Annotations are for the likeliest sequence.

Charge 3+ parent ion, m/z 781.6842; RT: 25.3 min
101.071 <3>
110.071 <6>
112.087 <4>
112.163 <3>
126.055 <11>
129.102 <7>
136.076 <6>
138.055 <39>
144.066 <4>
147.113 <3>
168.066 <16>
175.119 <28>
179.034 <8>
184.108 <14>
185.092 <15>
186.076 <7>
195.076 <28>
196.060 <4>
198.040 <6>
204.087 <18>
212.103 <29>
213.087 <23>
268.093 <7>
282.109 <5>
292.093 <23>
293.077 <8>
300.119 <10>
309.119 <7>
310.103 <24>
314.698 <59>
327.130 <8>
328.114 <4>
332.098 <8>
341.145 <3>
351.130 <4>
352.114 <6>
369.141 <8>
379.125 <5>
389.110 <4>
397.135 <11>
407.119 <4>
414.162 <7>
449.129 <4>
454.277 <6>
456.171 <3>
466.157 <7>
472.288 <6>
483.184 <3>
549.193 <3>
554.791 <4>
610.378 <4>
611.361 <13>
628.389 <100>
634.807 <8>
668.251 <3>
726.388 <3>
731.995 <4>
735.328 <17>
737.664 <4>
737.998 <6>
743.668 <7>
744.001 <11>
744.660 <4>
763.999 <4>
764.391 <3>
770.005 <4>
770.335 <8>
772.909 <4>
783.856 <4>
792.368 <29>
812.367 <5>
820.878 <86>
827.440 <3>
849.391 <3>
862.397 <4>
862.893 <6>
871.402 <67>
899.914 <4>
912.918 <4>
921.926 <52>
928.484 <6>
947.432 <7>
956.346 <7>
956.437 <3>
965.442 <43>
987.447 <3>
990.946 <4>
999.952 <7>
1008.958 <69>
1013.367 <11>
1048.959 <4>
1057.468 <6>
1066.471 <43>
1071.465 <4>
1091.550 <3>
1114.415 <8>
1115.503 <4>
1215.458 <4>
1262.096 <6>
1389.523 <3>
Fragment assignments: 112.087 is imm(R-NH3); 136.076 is imm(Y); 175.119 is y_1; 184.108 is a_2; 185.092 is int. PD-CO; 195.076 is b_2-NH3; 212.103 is b_2; 213.087 is int. PD; 282.109 is int. PDS-H2O; 300.119 is int. PDS; 309.119 is b_3-H2O; 310.103 is b_3-NH3; 314.698 is y_5++; 327.130 is b_3; 397.135 is b_4-NH3; 414.162 is b_4; 454.277 is int. PTVR; 483.184 is b_5-H2O; 554.791 is y_9++; 610.378 is y_5-H2O; 611.361 is y_5-NH3; 628.389 is y_5; 634.807 is y_10++; 726.388 is y_6-NH3; 735.328 is y_11-NH3++; 743.668 is y_19+++; 744.001 is y_19+++ isotope; 783.856 is y_12-NH3++; 792.368 is y_12++; 812.367 is y_13-NH3++; 820.878 is y_13++; 827.440 is y_7-NH3; 862.397 is y_14-H2O++; 862.893 is y_14-NH3++; 871.402 is y_14++; 912.918 is y_15-H2O++; 921.926 is y_15++; 928.484 is y_8-NH3; 956.437 is y_16-H2O++; 965.442 is y_16++; 999.952 is y_17-H2O++; 1008.958 is y_17++; 1057.468 is y_18-H2O++; 1066.471 is y_18++; 1091.550 is y_9-NH3
ID: NPDSSTTGPW(diox)C(cam)YTTDPTVRR
Estimated probability: 90%
Chemical formula: C97H147N29O37S | Intensity explained: 71% | Bonds covered: 12 of 19 | Species: Mus musculus | Observed mass: 2342.031 Da | Residues the ladder does not order: P9-W10, Y12-D15, P16-R19

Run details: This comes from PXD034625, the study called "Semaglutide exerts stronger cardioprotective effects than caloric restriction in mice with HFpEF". Origin (species): Mus musculus. Conditions of this sample: material: blood plasma. Proteolysis: trypsin. Dissociation method: HCD.